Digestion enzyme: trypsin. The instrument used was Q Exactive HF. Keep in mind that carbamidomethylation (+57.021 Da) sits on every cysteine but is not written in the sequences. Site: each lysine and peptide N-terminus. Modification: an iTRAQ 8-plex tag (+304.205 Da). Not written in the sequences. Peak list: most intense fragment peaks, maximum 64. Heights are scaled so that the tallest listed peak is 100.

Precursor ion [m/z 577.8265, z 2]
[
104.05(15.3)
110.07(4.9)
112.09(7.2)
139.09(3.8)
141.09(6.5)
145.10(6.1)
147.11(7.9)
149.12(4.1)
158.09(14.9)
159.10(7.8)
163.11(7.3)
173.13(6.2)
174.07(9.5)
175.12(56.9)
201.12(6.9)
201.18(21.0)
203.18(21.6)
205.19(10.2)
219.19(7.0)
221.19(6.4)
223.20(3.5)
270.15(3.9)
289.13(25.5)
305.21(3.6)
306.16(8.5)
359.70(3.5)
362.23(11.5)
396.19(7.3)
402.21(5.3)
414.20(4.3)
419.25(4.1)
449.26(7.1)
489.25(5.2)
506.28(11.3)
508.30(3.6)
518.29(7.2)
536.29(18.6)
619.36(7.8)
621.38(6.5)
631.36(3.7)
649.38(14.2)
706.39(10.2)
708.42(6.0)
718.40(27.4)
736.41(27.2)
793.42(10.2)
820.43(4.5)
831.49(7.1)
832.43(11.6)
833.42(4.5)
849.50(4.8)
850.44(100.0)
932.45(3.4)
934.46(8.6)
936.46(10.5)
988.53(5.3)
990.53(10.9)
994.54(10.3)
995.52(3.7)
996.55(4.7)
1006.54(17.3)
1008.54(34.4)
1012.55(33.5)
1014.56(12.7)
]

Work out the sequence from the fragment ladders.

Given a precursor m/z of 577.8265 and a charge of 2+, the neutral mass equals 1153.638 Da.

Here is the y series, read from the C-terminus and starting from water plus a proton (19.018):
y1 175.12: +156.10 = R
y2 306.16: +131.04 = M
y3 419.25: +113.09 = L/I
y4 506.28: +87.03 = S
y5 619.36: +113.08 = L/I
y6 706.39: +87.03 = S
y7 793.42: +87.03 = S
Subtracting the last y ion from MH+: 361.23 = G with the terminal +304.21

b ladder as read from the N-terminus, with a proton (1.007) as the base:
b1 362.23: +361.22 = G with the terminal +304.21
b2 449.26: +87.03 = S
b3 536.29: +87.03 = S
b4 649.38: +113.09 = L/I
b5 736.41: +87.03 = S
b6 849.50: +113.09 = L/I
Remaining mass between the last b ion and MH+ - H2O: 287.14 = a gap (could be M + R, or T + W, in either order)

Answer: the peptide is GSSLSIMR, with calculated mass 1153.643 Da. The masses do not tell L from I, so that choice is not read from the ladders.

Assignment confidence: 99%
Assigned peaks:
imm. M 104.05
imm. R-NH3 112.09
y1-NH3 158.09
internal SL-CO 173.13
y1 175.12
internal SL 201.12
y2-NH3 289.13
y2 306.16
b1 362.23
y3-NH3 402.21
y3 419.25
b2 449.26
y4-NH3 489.25
y4 506.28
a3 508.30
b3-H2O 518.29
b3 536.29
y5 619.36
b4-H2O 631.36
b4 649.38
y6 706.39
a5 708.42
b5-H2O 718.40
b5 736.41
y7 793.42
b6-H2O 831.49
b6 849.50